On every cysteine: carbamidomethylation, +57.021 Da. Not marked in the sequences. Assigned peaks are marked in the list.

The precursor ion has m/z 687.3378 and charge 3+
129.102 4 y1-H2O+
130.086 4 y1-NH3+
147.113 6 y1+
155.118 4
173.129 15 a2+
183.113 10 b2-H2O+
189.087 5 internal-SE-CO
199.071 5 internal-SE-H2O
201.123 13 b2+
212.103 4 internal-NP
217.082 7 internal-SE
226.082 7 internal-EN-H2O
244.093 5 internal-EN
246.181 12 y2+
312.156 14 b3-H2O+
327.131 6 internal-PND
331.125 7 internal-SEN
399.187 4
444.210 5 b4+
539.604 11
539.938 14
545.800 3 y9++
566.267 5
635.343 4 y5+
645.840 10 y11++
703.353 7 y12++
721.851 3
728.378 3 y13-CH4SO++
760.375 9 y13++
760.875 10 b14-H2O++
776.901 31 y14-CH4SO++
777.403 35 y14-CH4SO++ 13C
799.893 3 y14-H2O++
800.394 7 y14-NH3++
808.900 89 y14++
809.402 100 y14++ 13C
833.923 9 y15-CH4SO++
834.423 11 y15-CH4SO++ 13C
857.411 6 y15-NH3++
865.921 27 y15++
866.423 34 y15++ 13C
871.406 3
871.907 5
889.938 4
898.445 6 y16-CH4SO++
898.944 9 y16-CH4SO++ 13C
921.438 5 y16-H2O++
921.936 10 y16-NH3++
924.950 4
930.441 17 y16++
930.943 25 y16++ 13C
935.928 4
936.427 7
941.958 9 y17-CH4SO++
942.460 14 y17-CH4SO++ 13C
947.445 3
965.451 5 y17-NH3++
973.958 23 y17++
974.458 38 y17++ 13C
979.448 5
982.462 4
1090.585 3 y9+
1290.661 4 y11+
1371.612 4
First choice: LSENPNDAEALRDLM(+15.99)EVK, 99%
Error: +1.2 ppm | Share of listed intensity explained: 89% | Bonds covered: 11 of 17 | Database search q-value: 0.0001 | Order taken from the database: A8-E9, A10-D13, L14-E16

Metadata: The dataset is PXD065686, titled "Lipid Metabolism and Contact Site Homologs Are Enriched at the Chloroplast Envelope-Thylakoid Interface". Origin (species): Lathyrus oleraceus. Conditions of this sample: material: chloroplast membrane fraction; extract: sucrose gradient membrane fraction, in-gel tryptic digest. Protein digestion was performed with trypsin. Instrument: Orbitrap Eclipse.